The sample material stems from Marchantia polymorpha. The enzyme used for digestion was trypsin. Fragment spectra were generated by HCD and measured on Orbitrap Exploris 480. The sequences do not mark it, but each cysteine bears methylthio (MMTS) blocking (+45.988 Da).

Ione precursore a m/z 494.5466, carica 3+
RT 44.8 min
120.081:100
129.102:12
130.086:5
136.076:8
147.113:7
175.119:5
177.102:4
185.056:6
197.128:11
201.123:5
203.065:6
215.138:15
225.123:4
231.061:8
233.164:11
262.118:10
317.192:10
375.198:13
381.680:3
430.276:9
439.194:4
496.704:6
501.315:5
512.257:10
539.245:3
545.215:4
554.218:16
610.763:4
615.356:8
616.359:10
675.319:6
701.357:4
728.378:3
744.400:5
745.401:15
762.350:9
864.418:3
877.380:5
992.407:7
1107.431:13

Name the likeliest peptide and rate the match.
GGFIDDDSYHGGNK
ID confidence: 0.99

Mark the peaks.
imm. F 120.081 | y1-H2O 129.102 | y1-NH3 130.086 | imm. Y 136.076 | y1 147.113 | internal DS-H2O 185.056 | internal DS 203.065 | internal DD 231.061 | b3 262.118 | b4 375.198 | y7(2+) 381.680 | y8(2+) 439.194 | y9(2+) 496.704 | y5 512.257 | b10-H2O(2+) 545.215 | b10(2+) 554.218 | y11(2+) 610.763 | y6 675.319 | y7 762.350 | y8 877.380 | y9 992.407 | b10 1107.431

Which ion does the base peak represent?
Ion: imm. F. m/z: 120.081. Corresponds to the immonium ion of phenylalanine.

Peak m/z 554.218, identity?
mz=554.218; ion=b10(2+); description=the first 10 residues (GGFIDDDSYH), charge 2+

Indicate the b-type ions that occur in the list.
b3, b4 and b10.